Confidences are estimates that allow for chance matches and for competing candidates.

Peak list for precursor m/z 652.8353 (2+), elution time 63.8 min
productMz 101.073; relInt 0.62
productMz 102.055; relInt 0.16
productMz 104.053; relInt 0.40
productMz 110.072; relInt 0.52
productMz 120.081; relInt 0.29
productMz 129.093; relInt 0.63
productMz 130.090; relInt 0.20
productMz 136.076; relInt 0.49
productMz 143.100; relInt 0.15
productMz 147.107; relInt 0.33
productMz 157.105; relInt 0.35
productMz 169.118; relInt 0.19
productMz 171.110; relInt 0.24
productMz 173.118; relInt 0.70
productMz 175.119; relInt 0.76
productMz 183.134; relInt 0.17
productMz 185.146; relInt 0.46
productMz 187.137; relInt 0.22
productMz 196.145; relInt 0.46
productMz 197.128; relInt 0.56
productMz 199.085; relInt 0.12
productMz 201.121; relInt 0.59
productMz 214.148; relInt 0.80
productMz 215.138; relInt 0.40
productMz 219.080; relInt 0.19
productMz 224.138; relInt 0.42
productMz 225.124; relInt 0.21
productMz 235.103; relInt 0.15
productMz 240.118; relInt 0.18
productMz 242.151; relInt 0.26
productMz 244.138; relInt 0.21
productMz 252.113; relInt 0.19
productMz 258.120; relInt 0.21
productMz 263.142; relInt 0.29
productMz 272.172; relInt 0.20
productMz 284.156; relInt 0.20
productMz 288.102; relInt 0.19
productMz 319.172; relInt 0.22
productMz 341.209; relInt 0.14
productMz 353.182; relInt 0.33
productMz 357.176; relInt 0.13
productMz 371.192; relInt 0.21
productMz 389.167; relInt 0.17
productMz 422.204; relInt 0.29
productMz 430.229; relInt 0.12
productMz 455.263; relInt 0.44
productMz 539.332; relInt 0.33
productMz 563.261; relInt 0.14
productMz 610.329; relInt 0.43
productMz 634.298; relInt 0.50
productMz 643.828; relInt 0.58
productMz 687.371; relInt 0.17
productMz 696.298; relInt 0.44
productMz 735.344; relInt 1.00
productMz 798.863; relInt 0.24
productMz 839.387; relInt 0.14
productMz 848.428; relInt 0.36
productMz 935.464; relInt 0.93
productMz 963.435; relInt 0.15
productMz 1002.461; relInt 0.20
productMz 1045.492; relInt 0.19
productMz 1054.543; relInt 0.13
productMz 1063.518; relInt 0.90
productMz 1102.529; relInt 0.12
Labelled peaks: 101.073 = a1; 102.055 = imm. E; 104.053 = imm. M; 175.119 = y1; 224.138 = b2-H2O; 225.124 = b2-NH3; 242.151 = b2; 353.182 = b3-NH3; 430.229 = internal QSLT; 563.261 = y4; 634.298 = y5; 643.828 = p-H2O++; 735.344 = y6; 848.428 = y7; 935.464 = y8; 1063.518 = y9
Top candidate: QLQSLTAQMER (prob. 99%)
Modifications: none; Formula: C53H93N17O19S; Theoretical neutral mass: 1303.6554 Da; Precursor mass error: +0.5 ppm; Share of listed intensity explained: 35%; Cleavages seen: 7 of 10; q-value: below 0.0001; Measured neutral mass: 1303.656 Da; Stretches of unproven order: Q1-L2, Q8-E10

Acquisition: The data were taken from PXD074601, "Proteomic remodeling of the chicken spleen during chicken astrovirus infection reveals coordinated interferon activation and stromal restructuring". Source organism: Gallus gallus. Sample conditions: strain: specific-pathogen-free White Leghorn; material: spleen; time: 4 days post-infection. Digestion of the proteins employed trypsin. MS instrument: Q Exactive.